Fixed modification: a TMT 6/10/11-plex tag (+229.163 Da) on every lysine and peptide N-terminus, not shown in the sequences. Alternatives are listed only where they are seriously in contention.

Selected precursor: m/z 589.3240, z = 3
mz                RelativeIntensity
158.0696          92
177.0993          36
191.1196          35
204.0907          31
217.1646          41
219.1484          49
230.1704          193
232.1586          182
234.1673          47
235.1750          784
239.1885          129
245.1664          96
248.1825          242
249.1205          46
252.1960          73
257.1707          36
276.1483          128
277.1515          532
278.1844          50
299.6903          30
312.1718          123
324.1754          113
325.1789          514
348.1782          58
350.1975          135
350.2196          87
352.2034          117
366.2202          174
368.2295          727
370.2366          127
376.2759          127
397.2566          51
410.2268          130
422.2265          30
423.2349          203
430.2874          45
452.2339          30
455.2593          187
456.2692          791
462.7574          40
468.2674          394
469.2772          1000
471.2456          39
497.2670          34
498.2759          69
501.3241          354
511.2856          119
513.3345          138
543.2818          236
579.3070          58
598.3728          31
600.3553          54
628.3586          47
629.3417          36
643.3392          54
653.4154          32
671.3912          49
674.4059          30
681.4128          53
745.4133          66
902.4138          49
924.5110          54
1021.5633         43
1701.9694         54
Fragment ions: 376.28 y1; 513.33 y2; 257.17 y2^2; 628.36 y3; 924.51 y6; 462.76 y6^2; 1021.56 y7; 511.29 y7^2; 430.29 b2; 501.32 b3; 598.37 b4; 745.41 b5; 681.41 b5-CH4SO; 230.17 tag ion
Rank 1: TVAPM(+15.99)PPAQDHK (70%)

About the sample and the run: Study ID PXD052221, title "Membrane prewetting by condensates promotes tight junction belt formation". organism=Canis lupus familiaris. Sample details: strain: MDCK-II. Peptides were produced with trypsin as the protease. Spectra from Orbitrap Fusion Lumos.